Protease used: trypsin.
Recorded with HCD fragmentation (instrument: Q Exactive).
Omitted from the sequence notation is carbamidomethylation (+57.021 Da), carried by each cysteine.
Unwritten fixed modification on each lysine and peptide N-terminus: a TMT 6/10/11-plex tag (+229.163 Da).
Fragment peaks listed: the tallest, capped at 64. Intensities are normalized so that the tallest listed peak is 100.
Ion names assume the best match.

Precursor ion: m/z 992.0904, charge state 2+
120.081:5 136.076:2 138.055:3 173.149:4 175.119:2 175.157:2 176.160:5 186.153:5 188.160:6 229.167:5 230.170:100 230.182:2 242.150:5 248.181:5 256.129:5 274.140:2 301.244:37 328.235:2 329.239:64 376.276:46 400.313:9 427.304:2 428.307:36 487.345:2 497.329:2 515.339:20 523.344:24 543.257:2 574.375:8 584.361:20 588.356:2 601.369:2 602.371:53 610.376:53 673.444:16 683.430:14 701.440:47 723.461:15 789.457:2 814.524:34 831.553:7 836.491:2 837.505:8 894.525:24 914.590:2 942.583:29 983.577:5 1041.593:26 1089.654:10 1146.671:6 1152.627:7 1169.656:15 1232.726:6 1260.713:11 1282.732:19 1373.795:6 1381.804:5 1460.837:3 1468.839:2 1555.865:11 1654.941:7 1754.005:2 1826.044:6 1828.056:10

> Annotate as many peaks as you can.
376.276  y1
523.344  y2
610.376  y3
723.461  y4
837.505  y5
894.525  y6
1041.593  y7
1169.656  y8
1282.732  y9
1381.804  y10
1468.839  y11
1555.865  y12
1654.941  y13
329.239  b1
428.307  b2
515.339  b3
602.371  b4
701.440  b5
814.524  b6
942.583  b7
1089.654  b8
1146.671  b9
1260.713  b10
1373.795  b11
1460.837  b12
1152.627  y8-NH3
497.329  b3-H2O
584.361  b4-H2O
683.430  b5-H2O
301.244  a1
400.313  a2
487.345  a3
574.375  a4
673.444  a5
914.590  a7
1232.726  a10
983.577  p-NH3(2+)
242.150  internal LQ
256.129  internal VSS-H2O
274.140  internal VSS
120.081  Imm-F
230.170  cleaved tag

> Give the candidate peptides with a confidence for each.
VVSSVLQFGNISFK
Estimated confidence: very high, 99%

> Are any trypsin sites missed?
Missed cleavages: none.

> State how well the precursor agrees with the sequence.
m/z (calc) = 992.0876; error = +2.8 ppm.